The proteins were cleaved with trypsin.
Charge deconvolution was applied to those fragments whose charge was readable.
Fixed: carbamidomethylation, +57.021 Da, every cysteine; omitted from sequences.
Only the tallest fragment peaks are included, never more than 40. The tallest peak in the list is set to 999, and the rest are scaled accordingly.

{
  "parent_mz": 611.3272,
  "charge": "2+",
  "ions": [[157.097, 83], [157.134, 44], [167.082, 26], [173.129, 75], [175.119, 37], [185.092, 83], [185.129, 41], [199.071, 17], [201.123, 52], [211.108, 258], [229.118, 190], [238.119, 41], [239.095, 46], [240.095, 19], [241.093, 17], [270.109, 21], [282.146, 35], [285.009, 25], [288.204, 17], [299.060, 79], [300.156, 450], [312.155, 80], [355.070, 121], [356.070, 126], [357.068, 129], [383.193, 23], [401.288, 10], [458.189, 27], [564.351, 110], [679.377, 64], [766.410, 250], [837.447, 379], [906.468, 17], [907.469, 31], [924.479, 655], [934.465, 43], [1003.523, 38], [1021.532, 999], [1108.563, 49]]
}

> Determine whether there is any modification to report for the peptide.
No reportable modification.

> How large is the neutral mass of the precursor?
Neutral mass = 2 × (m/z − 1.00728) = 1220.640 Da.

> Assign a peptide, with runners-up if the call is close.
1. LSPSASDYILR, confident, 99%

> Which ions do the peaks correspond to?
1021.532 y9 | 924.479 y8 | 837.447 y7 | 766.410 y6 | 564.351 y4 | 185.092 SP internal | 157.097 SP-28 internal | 173.129 a2 | 679.377 y5 | 201.123 b2 | 1108.563 y10 | 1003.523 y9-18 | 175.119 y1 | 458.189 PSASD internal | 167.082 SP-18 internal | 288.204 y2 | 906.468 y8-18 | 401.288 y3

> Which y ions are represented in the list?
y1, y2, y3, y4, y5, y6, y7, y8, y9 and y10.